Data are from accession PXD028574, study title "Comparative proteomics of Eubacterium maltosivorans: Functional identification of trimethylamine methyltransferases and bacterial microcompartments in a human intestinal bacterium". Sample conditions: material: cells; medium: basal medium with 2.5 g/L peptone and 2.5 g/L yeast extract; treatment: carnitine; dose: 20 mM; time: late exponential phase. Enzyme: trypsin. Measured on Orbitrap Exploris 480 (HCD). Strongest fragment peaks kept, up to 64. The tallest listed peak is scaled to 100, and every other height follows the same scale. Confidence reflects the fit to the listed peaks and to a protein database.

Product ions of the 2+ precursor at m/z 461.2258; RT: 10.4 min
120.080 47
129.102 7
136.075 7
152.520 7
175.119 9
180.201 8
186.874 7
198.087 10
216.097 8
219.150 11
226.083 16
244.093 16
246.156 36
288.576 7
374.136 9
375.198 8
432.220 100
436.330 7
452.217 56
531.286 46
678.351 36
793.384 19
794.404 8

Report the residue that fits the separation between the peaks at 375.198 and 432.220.
A gap of 57.022 fits glycine (G), residue mass 57.021.

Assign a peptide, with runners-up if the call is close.
QDFVGEAR [confident]

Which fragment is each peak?
- 432.220: y4
- 452.217: precursor-H2O++
- 120.080: imm. F
- 531.286: y5
- 246.156: y2
- 678.351: y6
- 793.384: y7
- 244.093: b2
- 226.083: b2-H2O
- 175.119: y1
- 374.136: b3-NH3
- 375.198: y3
- 216.097: a2

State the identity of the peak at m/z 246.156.
At m/z 246.156 the ion is y2, which denotes the last 2 residues (AR), charge 1+.

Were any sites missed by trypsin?
No, none.

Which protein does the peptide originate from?
Thiamine-phosphate synthase (thiE, A0A4P9C6D8), residues 51 to 58.

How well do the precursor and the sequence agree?
Error +2.0 ppm vs. calculated m/z 461.2249.